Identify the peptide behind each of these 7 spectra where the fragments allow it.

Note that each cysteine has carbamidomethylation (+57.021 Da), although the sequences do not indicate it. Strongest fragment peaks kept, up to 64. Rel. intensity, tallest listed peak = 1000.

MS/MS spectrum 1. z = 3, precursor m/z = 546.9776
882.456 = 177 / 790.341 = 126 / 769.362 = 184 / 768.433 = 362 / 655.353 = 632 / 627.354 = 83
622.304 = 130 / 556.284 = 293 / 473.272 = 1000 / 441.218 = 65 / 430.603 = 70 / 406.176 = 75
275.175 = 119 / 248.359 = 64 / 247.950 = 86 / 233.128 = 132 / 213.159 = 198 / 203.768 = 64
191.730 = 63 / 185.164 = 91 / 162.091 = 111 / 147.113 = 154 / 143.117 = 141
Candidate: RGDINVLLLGDPGTAK
P(correct): 0.90
Also possible: -
Molecular formula: C71H123N21O23
Monoisotopic mass: 1637.9101 Da
Mass error: +0.5 ppm
Assignments: y1 at 147.113, y5 at 473.272, b5 at 556.284, b6 at 655.353, b7 at 768.433, a6 at 627.354, int VL-CO at 185.164, int VL at 213.159

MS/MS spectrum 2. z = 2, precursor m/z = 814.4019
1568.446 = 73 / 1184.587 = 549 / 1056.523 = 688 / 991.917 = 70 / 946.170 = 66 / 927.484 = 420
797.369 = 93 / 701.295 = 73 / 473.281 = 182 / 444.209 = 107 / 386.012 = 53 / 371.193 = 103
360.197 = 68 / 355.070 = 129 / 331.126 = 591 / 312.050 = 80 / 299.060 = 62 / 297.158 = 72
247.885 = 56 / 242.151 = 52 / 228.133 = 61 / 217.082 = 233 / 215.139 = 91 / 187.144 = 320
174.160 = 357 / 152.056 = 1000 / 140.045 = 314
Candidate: SENLQEIPEDIANR
P(correct): 0.99
Also possible: -
Molecular formula: C67H110N20O27
Monoisotopic mass: 1626.7849 Da
Mass error: +2.7 ppm
Assignments: y3 at 360.197, y4 at 473.281, y8 at 927.484, y9 at 1056.523, y10 at 1184.587, b2 at 217.082, b3 at 331.126, b4 at 444.209, b7-NH3 at 797.369, int NL at 228.133, int LQ at 242.151, int LQE at 371.193

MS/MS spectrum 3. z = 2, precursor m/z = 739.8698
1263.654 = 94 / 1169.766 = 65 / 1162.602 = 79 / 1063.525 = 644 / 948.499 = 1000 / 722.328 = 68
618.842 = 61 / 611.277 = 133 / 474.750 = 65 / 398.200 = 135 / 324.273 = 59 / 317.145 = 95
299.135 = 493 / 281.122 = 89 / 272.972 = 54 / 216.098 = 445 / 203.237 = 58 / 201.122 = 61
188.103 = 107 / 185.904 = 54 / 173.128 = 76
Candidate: NTTVDPSSSALASTK
P(correct): 0.90
Also possible: -
Molecular formula: C60H103N17O26
Monoisotopic mass: 1477.7260 Da
Mass error: -0.7 ppm
Assignments: y10 at 948.499, y10 2+ at 474.750, y11 at 1063.525, y12 at 1162.602, b2 at 216.098, b3 at 317.145, b3-H2O at 299.135, b4-H2O at 398.200, a2 at 188.103, int TV-CO at 173.128, int TV at 201.122

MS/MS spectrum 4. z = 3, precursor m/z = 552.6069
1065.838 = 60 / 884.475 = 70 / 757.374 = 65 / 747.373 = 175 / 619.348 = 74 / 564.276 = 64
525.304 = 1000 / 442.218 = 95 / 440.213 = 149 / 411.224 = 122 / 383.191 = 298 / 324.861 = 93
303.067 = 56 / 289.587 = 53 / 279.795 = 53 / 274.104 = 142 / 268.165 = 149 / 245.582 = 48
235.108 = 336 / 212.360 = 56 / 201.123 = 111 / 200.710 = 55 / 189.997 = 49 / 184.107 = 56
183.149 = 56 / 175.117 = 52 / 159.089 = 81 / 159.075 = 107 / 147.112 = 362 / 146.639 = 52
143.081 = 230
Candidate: AASADLDQQHIDLMK
P(correct): 0.90
Also possible: -
Molecular formula: C69H114N20O25S
Monoisotopic mass: 1654.7985 Da
Mass error: +0.2 ppm
Assignments: y1 at 147.112, y5 at 619.348, y7 at 884.475, y9 2+ at 564.276, y13 2+ at 757.374, b2 at 143.081

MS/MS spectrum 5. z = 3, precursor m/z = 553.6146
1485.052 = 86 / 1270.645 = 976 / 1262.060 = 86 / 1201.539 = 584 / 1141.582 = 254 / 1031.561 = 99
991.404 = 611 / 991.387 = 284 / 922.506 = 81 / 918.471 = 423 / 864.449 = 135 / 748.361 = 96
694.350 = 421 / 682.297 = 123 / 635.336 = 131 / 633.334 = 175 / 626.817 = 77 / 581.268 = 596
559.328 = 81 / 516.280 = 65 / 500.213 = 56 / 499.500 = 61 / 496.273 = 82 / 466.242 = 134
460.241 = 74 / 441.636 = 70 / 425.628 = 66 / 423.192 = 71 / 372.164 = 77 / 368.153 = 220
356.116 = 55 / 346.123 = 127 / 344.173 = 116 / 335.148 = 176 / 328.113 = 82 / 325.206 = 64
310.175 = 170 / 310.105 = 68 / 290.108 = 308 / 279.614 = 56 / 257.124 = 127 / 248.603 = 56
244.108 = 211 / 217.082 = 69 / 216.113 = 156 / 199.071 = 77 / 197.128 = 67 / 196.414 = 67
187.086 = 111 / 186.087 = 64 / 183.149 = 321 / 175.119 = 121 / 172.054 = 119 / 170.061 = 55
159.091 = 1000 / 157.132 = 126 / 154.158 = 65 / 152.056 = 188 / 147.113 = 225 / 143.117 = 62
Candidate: AGGWQQIGLDHSVYK
P(correct): 0.99
Also possible: -
Molecular formula: C75H111N21O22
Monoisotopic mass: 1657.8213 Da
Mass error: +0.4 ppm
Assignments: y1 at 147.113, y2 at 310.175, y4 at 496.273, y5 at 633.334, y6 at 748.361, y8 at 918.471, y9 at 1031.561, y9 2+ at 516.280, b3 at 186.087, b4 at 372.164, y11-NH3 at 1270.645, y11-H2O 2+ at 635.336, a4 at 344.173, Imm-W at 159.091

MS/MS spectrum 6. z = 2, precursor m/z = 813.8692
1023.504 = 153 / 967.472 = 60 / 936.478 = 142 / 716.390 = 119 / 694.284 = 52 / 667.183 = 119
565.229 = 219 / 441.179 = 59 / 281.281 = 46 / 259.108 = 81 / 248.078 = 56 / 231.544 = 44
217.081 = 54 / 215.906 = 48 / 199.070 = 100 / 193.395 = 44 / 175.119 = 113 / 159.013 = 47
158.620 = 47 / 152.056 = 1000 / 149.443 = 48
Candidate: [-17.0265]-QFESESGYEEALVR
P(correct): 0.90
Also possible: -
Molecular formula: C71H103N17O27
Monoisotopic mass: 1625.7209 Da
Mass error: +1.8 ppm
Assignments: y1 at 175.119, y6 at 716.390, y8 at 936.478, y9 at 1023.504, b2 at 259.108

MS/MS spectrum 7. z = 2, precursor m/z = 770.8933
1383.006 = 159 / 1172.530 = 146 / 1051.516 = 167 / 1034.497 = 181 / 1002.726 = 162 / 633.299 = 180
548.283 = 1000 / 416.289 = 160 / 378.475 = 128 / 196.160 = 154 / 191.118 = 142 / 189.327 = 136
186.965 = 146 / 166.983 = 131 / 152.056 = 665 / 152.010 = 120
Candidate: FASALQFIDPEFR
P(correct): 0.60
Also possible: -
Assignments: y4 at 548.283, y8 at 1051.516, y8-NH3 at 1034.497, a2 at 191.118

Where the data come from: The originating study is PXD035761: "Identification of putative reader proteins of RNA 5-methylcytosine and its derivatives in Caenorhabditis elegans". This sample is of Caenorhabditis elegans origin. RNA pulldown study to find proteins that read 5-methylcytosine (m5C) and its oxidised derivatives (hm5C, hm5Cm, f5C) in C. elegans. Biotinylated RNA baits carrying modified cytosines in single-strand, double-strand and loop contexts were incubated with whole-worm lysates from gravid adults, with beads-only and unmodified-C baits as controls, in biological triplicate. The proteins had been digested by trypsin. Mass spectrometer: Q Exactive. The software merged each recognised isotope cluster into one peak at charge 1.